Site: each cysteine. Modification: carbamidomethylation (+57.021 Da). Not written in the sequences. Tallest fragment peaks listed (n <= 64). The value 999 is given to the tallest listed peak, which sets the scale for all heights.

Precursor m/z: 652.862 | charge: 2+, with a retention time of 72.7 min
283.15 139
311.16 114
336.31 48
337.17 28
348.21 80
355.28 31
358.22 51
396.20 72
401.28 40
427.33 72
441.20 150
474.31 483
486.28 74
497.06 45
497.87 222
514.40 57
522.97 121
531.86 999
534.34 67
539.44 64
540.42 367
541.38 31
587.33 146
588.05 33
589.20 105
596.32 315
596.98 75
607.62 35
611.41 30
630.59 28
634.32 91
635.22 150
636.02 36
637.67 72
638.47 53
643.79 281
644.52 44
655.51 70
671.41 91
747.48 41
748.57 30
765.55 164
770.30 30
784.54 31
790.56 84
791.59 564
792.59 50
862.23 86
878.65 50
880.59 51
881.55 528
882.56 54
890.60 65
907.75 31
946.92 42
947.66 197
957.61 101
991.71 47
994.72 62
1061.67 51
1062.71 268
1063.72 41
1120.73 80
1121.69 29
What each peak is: y3 +LER[Label:13C(6)15N(4)] = 427.33; y4 +I = 540.42; y5 +D = 655.51; y6 +K[Label:13C(6)15N(2)] = 791.59; y7 +V = 890.60; y8 +G = 947.66; y8 2+ = 474.31; y9 +D = 1062.71; y9 2+ = 531.86; y10 2+ +E = 596.32; b3 +IED = 358.22; b5 +GV = 514.40; b7 +K[Label:13C(6)15N(2)]D = 765.55; b8 +I = 878.65; b9 +L = 991.71; b10 +E = 1120.73; y9-H2O 2+ = 522.97; b7-H2O = 747.48; p-H2O 2+ = 643.79; y4 iso1 = 541.38; y6 iso1 = 792.59; y9 iso1 = 1063.72; b10 iso1 = 1121.69
Peptide candidates: {"IEDGVK[Label:13C(6)15N(2)]DILER[Label:13C(6)15N(4)]": 0.99}
Mods: a heavy SILAC label on K6 and a heavy SILAC label on R11; Formula: C43[13C]12H95N9[15N]6O20; Explained intensity: 57%; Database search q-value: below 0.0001; Precursor neutral mass: 1303.709 Da

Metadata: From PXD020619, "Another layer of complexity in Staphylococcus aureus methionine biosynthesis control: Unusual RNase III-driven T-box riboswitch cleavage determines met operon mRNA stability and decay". The sample analysed here came from Staphylococcus aureus subsp. aureus str. Newman. Glass-bead lysis, TCEP reduction, iodoacetamide alkylation, tryptic in-solution digest, C18 ZipTip desalting; nanoLC (20 cm C18, 180 min acetonitrile gradient) on Orbitrap Elite/Velos Pro, full scan at 60,000 resolution, top-20 CID MS/MS in ion trap. Proteolytic enzyme: trypsin. Acquired with CID fragmentation. Fragment masses are of low resolution, good to about 0.5 m/z.